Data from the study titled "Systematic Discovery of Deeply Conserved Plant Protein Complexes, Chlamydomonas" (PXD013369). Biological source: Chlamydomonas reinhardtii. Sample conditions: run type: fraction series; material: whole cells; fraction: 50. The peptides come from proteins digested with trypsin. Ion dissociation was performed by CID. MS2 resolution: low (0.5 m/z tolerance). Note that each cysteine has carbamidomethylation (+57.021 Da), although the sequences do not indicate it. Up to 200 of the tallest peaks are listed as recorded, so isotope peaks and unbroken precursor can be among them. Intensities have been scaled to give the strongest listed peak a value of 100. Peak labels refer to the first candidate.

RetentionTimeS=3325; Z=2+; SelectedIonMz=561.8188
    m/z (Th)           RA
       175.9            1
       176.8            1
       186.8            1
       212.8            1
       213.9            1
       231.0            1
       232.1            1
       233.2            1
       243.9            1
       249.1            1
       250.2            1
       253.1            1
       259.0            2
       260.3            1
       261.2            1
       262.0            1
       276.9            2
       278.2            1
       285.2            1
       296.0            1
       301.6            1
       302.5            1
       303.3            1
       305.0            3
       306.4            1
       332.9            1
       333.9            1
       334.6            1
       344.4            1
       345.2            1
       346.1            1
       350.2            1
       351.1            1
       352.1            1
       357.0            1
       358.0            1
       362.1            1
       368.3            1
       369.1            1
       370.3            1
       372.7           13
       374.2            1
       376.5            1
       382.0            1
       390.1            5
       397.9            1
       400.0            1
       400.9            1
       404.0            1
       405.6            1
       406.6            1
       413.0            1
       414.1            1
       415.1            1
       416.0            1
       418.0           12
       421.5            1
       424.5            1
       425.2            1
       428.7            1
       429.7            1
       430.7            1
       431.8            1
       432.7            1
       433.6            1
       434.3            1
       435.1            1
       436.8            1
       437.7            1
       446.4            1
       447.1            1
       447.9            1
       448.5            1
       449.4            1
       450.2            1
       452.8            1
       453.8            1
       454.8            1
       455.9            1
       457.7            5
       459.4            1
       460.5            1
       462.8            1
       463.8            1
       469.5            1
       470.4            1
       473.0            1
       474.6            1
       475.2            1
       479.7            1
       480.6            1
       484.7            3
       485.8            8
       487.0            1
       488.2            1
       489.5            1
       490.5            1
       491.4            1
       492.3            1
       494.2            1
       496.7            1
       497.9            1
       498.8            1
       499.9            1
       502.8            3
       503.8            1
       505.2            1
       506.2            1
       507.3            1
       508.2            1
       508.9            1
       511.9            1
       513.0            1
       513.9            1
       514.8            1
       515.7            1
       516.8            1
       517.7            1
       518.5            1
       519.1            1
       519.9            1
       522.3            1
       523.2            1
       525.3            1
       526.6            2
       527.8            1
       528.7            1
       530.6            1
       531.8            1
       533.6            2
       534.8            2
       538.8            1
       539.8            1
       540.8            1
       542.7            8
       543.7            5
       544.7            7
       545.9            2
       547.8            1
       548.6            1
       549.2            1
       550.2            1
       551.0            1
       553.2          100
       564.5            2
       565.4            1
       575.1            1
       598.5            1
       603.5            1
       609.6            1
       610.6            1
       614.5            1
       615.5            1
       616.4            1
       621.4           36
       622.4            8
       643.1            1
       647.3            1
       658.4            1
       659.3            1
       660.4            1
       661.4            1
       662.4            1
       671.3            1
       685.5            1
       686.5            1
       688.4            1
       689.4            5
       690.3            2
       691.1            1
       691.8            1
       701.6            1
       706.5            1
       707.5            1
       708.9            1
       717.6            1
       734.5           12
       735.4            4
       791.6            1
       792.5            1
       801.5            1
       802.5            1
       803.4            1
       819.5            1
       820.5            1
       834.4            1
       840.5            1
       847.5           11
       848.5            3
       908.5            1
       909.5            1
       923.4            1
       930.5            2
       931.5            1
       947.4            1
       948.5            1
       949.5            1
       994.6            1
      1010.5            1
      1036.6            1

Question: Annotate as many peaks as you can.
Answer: 564.5 y(4), 621.4 y(5) +G, 734.5 y(6) +L, 847.5 y(7) +L, 259.0 b(2)-NH3, 689.4 b(6)-NH3, 553.2 precursor-H2O++, 565.4 y(4) iso1, 622.4 y(5) iso1, 690.3 b(6)-NH3 iso1, 735.4 y(6) iso1, 848.5 y(7) iso1

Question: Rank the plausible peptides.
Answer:
  QFLLGFLER (prob. 0.99)